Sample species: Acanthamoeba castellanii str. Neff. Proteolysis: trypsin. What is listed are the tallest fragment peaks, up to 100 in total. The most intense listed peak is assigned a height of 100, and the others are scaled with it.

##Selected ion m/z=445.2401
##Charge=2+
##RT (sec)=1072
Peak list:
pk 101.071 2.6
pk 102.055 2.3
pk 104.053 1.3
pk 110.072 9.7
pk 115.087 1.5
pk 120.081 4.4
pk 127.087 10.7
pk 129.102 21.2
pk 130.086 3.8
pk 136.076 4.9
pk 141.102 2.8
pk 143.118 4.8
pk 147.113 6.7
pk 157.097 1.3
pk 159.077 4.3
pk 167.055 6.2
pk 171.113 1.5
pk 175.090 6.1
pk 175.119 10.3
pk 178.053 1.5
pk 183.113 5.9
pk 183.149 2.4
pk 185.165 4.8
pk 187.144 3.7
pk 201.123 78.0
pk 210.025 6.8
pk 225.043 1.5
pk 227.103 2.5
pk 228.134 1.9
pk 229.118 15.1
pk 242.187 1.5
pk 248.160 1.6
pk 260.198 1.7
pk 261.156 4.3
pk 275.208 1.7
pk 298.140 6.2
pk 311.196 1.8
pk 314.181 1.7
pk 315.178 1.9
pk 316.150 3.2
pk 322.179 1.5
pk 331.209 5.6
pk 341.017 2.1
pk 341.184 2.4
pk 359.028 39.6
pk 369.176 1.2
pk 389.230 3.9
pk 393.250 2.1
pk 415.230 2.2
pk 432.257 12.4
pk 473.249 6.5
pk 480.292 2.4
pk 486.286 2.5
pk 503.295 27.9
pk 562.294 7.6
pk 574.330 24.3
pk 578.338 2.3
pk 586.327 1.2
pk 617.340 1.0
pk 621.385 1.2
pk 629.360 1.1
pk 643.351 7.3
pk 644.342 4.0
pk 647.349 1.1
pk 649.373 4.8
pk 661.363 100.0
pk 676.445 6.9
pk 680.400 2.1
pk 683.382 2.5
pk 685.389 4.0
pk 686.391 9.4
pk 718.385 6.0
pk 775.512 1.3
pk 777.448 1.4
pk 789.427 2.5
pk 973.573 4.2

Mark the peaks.
int GV-28 (129.10); int GV (157.10); int SA (159.08); y_1 (175.12); a_2 (201.12); b_2 (229.12); b_3-18 (298.14); y_3-17 (314.18); b_3 (316.15); y_7-18^2 (322.18); y_3 (331.21); b_4-18 (369.18); y_4-17 (415.23); y_4 (432.26); y_5 (503.30); y_6 (574.33); y_7-18 (643.35); y_7-17 (644.34); y_7 (661.36)

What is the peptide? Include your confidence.
DLSAATGVR (99%)

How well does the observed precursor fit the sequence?
Since the calculated m/z is 445.2405, the error works out to -1.0 ppm.

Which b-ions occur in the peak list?
b2 and b3.

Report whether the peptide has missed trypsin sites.
Missed cleavages: none.

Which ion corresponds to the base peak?
Peak at m/z 661.363, assigned y_7: the last 7 residues (SAATGVR), charge 1+.